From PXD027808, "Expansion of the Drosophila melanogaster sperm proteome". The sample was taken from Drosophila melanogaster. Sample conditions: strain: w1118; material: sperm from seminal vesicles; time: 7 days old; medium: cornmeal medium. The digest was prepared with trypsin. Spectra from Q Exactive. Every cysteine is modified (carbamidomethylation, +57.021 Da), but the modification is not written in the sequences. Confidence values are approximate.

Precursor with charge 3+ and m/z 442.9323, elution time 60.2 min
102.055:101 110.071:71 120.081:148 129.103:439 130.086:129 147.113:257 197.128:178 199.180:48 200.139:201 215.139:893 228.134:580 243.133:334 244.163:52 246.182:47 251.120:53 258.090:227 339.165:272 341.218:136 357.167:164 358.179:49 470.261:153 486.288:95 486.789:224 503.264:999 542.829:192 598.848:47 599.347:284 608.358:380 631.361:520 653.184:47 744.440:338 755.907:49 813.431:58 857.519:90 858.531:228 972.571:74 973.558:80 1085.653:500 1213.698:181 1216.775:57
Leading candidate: LELNLIKPCVK (confidence 0.99)
Modified residues: only the fixed ones
Molecular formula: C60H107N15O16S
Calculated monoisotopic mass: 1325.7741 Da
Error: +0.7 ppm
Matched intensity: 66%
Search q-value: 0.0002
Source protein: GH20441p (Dmel\CG4691, Q9V3K5)
Position in protein: 175-185
Fragment assignments: imm E at 102.055; y1-H2O at 129.103; y1-NH3 at 130.086; y1 at 147.113; internal LN-CO at 200.139; a2 at 215.139; internal LN at 228.134; b2 at 243.133; y2 at 246.182; internal PC at 258.090; internal LNL at 341.218; b4 at 470.261; y8 2+ at 486.288; y4 at 503.264; y9 2+ at 542.829; y5 at 631.361; y6 at 744.440; y7 at 857.519; y10 at 1213.698